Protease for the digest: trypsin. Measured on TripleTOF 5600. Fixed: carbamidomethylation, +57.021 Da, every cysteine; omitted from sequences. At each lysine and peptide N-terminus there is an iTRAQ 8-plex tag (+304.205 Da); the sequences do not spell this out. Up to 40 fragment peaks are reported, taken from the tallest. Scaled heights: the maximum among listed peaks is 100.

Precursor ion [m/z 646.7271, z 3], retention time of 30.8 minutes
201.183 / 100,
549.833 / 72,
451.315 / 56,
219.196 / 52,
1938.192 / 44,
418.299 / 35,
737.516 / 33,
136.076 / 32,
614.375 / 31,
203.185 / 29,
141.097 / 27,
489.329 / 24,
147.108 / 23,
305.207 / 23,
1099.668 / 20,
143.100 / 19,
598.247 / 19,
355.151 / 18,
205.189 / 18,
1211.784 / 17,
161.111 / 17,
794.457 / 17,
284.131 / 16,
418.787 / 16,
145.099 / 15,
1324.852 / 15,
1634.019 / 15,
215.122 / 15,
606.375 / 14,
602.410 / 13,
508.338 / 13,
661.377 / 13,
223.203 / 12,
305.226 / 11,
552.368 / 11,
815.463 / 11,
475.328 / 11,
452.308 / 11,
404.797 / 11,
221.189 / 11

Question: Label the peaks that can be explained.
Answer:
* 136.076 = Imm-Y
* 305.207 = intact tag
* 418.787 = b2^2+
* 451.315 = y1
* 549.833 = b4^2+
* 606.375 = b5^2+
* 614.375 = y2
* 737.516 = b1
* 1211.784 = b5
* 1324.852 = b6
* 1938.192 = prec

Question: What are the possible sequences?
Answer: KVFDLLYK (99%)

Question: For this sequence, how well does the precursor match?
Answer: Since the calculated m/z is 646.7445, the error works out to -27.0 ppm.

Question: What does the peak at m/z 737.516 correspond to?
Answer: m/z 737.516 is labelled b1, which refers to the first residue (K), charge 1+.